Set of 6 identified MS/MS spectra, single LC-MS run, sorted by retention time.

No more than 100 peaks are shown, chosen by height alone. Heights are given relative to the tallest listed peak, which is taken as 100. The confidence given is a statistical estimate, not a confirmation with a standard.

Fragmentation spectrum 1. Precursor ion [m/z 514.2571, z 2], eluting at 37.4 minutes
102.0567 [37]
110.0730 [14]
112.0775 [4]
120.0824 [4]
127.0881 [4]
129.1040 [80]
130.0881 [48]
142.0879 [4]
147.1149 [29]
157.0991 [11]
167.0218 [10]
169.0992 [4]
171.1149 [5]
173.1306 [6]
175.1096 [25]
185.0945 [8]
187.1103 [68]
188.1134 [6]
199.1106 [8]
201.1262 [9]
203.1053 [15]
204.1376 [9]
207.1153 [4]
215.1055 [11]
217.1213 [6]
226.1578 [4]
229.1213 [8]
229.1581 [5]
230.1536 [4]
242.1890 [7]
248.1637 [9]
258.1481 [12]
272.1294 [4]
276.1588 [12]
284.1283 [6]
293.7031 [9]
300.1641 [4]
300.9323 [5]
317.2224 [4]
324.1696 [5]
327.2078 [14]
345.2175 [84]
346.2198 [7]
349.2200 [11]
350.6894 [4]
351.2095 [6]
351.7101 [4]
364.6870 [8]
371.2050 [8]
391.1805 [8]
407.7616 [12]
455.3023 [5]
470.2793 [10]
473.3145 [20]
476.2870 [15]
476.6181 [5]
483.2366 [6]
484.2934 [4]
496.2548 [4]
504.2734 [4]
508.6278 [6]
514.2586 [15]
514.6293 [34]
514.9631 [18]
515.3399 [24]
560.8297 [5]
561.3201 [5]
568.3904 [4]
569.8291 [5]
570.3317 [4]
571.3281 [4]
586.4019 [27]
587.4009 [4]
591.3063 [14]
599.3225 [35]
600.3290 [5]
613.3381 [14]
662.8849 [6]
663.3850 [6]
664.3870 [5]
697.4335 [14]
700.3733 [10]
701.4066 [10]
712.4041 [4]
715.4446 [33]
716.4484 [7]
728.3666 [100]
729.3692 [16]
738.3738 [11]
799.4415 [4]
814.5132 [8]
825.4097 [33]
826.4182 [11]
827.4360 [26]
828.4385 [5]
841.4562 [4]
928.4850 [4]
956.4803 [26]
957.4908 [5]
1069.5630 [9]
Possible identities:
#1 TTSFSIDEK (99%)
Precursor mass error: +12.3 ppm
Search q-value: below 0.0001
Order taken from the database: I6-D7
Fragment ions: 102.0567 immonium E; 120.0824 immonium F; 129.1040 y1-H2O; 130.0881 y1-NH3; 147.1149 y1; 175.1096 a2; 185.0945 b2-H2O; 203.1053 b2; 258.1481 y2-H2O; 272.1294 b3-H2O; 276.1588 y2; 504.2734 y4; 514.2586 precursor(2+); 591.3063 y5; 738.3738 y6; 825.4097 y7; 826.4182 y7 M+1
Probably mixed in: DVRVEEVELKPTK (3+), giving 215.1055 b2; 248.1637 y2; 345.2175 y3; 470.2793 b4; 473.3145 y4; 586.4019 y5; 599.3225 b5; 715.4446 y6; 728.3666 b6; 814.5132 y7; 827.4360 b7; 956.4803 b8; 1069.5630 b9

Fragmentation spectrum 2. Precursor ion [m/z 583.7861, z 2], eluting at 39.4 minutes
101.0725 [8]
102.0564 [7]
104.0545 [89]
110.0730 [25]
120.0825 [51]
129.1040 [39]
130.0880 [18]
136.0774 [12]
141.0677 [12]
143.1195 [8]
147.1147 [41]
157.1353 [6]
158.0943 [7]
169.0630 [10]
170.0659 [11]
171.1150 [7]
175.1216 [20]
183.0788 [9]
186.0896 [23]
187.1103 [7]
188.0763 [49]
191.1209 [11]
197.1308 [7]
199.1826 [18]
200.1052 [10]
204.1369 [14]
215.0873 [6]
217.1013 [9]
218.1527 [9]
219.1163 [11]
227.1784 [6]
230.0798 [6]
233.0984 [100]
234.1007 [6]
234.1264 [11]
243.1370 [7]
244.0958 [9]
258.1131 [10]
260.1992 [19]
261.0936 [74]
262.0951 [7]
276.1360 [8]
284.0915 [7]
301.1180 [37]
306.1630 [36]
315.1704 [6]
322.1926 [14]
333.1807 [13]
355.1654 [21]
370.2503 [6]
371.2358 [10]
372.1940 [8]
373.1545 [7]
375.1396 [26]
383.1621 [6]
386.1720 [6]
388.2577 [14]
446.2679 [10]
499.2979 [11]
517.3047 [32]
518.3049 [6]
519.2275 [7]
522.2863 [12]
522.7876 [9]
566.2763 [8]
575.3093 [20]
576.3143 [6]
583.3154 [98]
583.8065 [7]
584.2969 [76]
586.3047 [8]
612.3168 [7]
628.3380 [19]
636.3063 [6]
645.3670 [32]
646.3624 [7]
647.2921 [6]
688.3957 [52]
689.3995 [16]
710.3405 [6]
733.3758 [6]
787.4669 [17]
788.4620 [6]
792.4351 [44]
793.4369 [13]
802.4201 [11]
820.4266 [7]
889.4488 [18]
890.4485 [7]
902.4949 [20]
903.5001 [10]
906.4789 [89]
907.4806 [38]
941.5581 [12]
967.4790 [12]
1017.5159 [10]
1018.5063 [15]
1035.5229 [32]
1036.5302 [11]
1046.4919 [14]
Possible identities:
#1 MENFQEQLK (99%)
Precursor mass error: +11.9 ppm
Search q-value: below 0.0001
Order taken from the database: none
Fragment ions: 101.0725 immonium Q; 102.0564 immonium E; 104.0545 immonium M; 120.0825 immonium F; 129.1040 y1-H2O; 130.0880 y1-NH3; 147.1147 y1; 233.0984 a2; 234.1007 a2 M+1; 244.0958 internal-EN; 258.1131 internal-QE; 260.1992 y2; 261.0936 b2; 262.0951 b2 M+1; 276.1360 internal-FQ; 370.2503 y3-H2O; 371.2358 y3-NH3; 375.1396 b3; 386.1720 internal-QEQ; 388.2577 y3; 499.2979 y4-H2O; 517.3047 y4; 518.3049 y4 M+1; 519.2275 internal-ENFQ; 628.3380 y5-NH3; 645.3670 y5; 792.4351 y6; 793.4369 y6 M+1; 889.4488 y7-NH3; 890.4485 y7-NH3 M+1; 906.4789 y7; 907.4806 y7 M+1; 1017.5159 y8-H2O; 1018.5063 y8-NH3; 1035.5229 y8; 1036.5302 y8 M+1

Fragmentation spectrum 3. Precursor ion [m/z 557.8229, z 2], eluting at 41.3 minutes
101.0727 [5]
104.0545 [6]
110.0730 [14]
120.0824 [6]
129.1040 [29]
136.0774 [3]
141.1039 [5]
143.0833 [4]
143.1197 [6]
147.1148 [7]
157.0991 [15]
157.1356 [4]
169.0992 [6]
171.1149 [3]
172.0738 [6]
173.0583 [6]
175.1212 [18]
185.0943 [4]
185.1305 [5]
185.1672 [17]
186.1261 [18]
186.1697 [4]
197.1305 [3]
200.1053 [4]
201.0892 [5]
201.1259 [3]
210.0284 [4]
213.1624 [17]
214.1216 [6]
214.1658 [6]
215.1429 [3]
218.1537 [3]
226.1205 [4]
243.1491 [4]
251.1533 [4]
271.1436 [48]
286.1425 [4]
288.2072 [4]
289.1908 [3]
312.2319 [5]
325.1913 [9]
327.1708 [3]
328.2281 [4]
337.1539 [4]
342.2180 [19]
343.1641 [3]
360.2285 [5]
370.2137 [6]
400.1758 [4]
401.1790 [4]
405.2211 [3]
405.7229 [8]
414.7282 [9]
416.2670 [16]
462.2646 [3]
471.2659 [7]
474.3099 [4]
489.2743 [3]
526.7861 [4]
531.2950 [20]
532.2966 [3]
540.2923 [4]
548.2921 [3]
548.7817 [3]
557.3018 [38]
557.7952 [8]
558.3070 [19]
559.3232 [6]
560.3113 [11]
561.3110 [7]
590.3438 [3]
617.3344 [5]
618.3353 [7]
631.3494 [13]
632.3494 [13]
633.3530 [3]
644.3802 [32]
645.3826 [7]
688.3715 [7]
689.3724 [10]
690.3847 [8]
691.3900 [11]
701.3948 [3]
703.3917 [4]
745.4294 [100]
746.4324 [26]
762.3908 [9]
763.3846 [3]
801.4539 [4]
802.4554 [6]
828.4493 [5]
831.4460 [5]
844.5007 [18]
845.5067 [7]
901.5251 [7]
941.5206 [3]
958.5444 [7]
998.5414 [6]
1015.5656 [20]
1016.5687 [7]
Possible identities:
#1 VGNVTLDQIR (99%)
Precursor mass error: +15.3 ppm
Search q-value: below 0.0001
Order taken from the database: none
Fragment ions: 101.0727 immonium Q; 129.1040 a2; 157.0991 b2; 172.0738 internal-GN; 175.1212 y1; 186.1261 internal-NV-CO; 197.1305 internal-TL-H2O; 201.1259 internal-VT; 214.1216 internal-NV; 215.1429 internal-TL; 243.1491 a3; 271.1436 b3; 288.2072 y2; 342.2180 a4; 370.2137 b4; 416.2670 y3; 471.2659 b5; 531.2950 y4; 532.2966 y4 M+1; 644.3802 y5; 645.3826 y5 M+1; 745.4294 y6; 746.4324 y6 M+1; 844.5007 y7; 845.5067 y7 M+1; 941.5206 y8-NH3; 958.5444 y8; 998.5414 y9-NH3; 1015.5656 y9; 1016.5687 y9 M+1

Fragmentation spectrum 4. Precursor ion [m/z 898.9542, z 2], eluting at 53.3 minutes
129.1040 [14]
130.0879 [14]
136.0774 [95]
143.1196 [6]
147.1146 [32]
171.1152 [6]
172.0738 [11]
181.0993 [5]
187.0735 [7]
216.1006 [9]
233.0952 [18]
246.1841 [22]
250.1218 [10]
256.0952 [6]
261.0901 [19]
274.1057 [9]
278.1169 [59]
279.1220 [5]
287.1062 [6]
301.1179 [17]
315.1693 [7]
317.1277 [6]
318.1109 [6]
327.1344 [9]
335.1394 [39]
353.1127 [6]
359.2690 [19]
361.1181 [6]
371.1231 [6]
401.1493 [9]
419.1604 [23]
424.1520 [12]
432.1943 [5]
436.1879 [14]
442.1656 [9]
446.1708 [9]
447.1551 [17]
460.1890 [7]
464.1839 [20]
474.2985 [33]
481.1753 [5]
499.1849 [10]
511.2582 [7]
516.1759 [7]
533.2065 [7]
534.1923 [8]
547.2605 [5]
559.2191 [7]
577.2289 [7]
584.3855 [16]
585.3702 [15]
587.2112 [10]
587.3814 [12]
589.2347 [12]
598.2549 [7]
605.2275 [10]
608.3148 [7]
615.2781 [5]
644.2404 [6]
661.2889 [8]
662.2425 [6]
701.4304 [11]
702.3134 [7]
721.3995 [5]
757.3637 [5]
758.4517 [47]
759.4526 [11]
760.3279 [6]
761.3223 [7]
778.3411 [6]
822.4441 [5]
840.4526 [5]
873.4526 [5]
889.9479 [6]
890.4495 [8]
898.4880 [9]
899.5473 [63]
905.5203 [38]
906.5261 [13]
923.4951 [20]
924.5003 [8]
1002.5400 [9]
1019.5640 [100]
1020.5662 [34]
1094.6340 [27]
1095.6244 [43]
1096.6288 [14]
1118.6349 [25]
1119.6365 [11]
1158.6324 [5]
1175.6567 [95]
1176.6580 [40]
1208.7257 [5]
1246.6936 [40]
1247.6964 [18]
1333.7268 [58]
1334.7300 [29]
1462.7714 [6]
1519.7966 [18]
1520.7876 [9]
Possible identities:
#1 YNGESAGVNFGNIDLVK (98%)
Precursor mass error: +11.0 ppm
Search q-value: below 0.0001
Order taken from the database: Y1-N2
Fragment ions: 129.1040 y1-H2O; 130.0879 y1-NH3; 136.0774 immonium Y; 147.1146 y1; 172.0738 internal-NG; 187.0735 internal-GE; 216.1006 internal-SAG; 246.1841 y2; 250.1218 a2; 256.0952 internal-GES-H2O; 261.0901 b2-NH3; 274.1057 internal-GES; 278.1169 b2; 279.1220 b2 M+1; 301.1179 internal-NGE; 315.1693 internal-SAGV; 317.1277 b3-H2O; 318.1109 b3-NH3; 335.1394 b3; 359.2690 y3; 436.1879 a4; 446.1708 b4-H2O; 447.1551 b4-NH3; 464.1839 b4; 474.2985 y4; 533.2065 b5-H2O; 534.1923 b5-NH3; 587.3814 y5; 605.2275 b6-NH3; 701.4304 y6; 758.4517 y7; 759.4526 y7 M+1; 760.3279 b8-H2O; 761.3223 b8-NH3; 778.3411 b8; 889.9479 precursor-H2O(2+); 890.4495 precursor-NH3(2+); 905.5203 y8; 906.5261 y8 M+1; 1002.5400 y9-NH3; 1019.5640 y9; 1020.5662 y9 M+1; 1118.6349 y10; 1119.6365 y10 M+1; 1158.6324 y11-NH3; 1175.6567 y11; 1176.6580 y11 M+1; 1246.6936 y12; 1247.6964 y12 M+1; 1333.7268 y13; 1334.7300 y13 M+1; 1462.7714 y14; 1519.7966 y15; 1520.7876 y15 M+1
Probably mixed in: GDMGVEIPAENVPLVQK (2+), giving 460.1890 b5; 584.3855 y5; 589.2347 b6; 1094.6340 y10

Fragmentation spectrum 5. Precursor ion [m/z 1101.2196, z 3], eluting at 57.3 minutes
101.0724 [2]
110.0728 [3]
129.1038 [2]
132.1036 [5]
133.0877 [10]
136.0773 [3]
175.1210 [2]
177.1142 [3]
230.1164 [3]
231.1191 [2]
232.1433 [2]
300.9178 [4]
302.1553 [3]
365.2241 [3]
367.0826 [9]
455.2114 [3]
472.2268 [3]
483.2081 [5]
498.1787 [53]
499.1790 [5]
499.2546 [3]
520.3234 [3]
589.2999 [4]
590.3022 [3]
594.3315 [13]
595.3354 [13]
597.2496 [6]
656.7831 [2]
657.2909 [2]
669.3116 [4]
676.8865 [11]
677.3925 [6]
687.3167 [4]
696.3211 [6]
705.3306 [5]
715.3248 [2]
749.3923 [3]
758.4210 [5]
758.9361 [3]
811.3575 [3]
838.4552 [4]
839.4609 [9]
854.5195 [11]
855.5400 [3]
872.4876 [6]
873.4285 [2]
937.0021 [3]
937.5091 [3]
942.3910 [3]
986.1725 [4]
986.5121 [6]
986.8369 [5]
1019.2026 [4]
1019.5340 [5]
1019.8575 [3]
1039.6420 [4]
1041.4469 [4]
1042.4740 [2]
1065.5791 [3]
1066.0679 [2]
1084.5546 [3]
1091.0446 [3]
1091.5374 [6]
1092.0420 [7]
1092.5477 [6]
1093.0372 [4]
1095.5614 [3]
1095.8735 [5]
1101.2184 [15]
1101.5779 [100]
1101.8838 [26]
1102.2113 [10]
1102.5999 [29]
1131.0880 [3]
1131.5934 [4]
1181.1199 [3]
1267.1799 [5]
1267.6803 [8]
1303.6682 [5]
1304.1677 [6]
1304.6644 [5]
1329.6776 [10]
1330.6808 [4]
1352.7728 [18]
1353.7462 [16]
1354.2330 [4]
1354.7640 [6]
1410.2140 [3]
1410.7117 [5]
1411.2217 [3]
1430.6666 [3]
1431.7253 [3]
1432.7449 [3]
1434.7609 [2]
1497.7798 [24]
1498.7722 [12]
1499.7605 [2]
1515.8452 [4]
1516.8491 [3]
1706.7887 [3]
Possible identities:
#1 MDVHNVDMVMSAVSAAQYPTDGKPEIALVGR (99%)
Precursor mass error: +13.0 ppm
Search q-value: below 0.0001
Order taken from the database: M1-V3, S11-V13, S14-Q17, P19-D21, G22-K23, P24-V29
Fragment ions: 101.0724 immonium Q; 110.0728 immonium H; 136.0773 immonium Y; 175.1210 y1; 230.1164 internal-SAA; 232.1433 y2; 455.2114 a4; 483.2081 b4; 499.2546 internal-PTDGK; 520.3234 y10(2+); 597.2496 b5; 656.7831 b12-H2O(2+); 657.2909 b12-H2O(2+) M+1; 676.8865 y13(2+); 677.3925 y13(2+) M+1; 696.3211 b6; 715.3248 b13(2+); 758.4210 y14(2+); 811.3575 b7; 854.5195 y8; 937.0021 y18(2+); 937.5091 y18(2+) M+1; 942.3910 b8; 986.1725 y28(3+); 986.5121 y28(3+) M+1; 1039.6420 y10; 1041.4469 b9; 1065.5791 y21(2+); 1095.5614 precursor-NH3(3+); 1101.2184 precursor(3+); 1131.0880 y22(2+); 1131.5934 y22(2+) M+1; 1303.6682 y25(2+); 1304.1677 y25(2+) M+1; 1304.6644 y25(2+) M+2; 1352.7728 y13; 1410.2140 y27(2+); 1410.7117 y27(2+) M+1; 1411.2217 y27(2+) M+2; 1515.8452 y14; 1516.8491 y14 M+1

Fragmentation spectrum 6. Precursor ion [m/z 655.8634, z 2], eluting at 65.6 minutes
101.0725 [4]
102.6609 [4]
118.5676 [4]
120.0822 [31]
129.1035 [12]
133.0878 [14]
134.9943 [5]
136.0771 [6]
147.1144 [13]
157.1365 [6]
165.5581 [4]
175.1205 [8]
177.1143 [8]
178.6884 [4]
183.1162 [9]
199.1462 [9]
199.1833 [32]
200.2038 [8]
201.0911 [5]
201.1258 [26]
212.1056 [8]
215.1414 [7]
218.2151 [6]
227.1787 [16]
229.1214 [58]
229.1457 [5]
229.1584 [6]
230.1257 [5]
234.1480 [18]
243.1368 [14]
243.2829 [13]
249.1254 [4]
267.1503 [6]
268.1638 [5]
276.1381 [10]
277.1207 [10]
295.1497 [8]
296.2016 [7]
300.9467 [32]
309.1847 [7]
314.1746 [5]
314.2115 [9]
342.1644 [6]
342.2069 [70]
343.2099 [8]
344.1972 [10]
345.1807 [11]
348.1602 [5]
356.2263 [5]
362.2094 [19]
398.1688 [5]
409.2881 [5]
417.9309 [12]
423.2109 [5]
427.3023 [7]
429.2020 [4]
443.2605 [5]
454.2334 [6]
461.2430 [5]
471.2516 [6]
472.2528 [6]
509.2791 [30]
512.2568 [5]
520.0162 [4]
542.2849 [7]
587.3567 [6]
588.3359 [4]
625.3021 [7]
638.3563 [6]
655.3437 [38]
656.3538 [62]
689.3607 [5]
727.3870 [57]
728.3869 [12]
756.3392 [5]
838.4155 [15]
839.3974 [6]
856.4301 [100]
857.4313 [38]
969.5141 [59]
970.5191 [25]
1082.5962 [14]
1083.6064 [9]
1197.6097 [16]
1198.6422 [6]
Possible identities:
#1 LDIIEAFFQSK (99%)
Precursor mass error: +15.6 ppm
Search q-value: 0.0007
Order taken from the database: L1-D2, A6-F7
Fragment ions: 101.0725 immonium Q; 120.0822 immonium F; 129.1035 y1-H2O; 147.1144 y1; 199.1833 internal-II-CO; 201.0911 internal-EA; 201.1258 a2; 215.1414 internal-IE-CO; 227.1787 internal-II; 229.1214 b2; 230.1257 b2 M+1; 234.1480 y2; 243.1368 internal-IE; 267.1503 internal-FF-CO; 276.1381 internal-FQ; 295.1497 internal-FF; 314.1746 internal-IEA; 314.2115 a3; 342.2069 b3; 343.2099 b3 M+1; 344.1972 y3-H2O; 345.1807 y3-NH3; 348.1602 internal-EAF; 362.2094 y3; 423.2109 internal-FFQ; 461.2430 internal-IEAF; 471.2516 internal-DIIE; 509.2791 y4; 727.3870 y6; 728.3869 y6 M+1; 838.4155 y7-H2O; 839.3974 y7-NH3; 856.4301 y7; 857.4313 y7 M+1; 969.5141 y8; 970.5191 y8 M+1; 1082.5962 y9; 1083.6064 y9 M+1

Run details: Proteolysis was carried out with trypsin. Data were collected with HCD fragmentation on Q Exactive HF-X.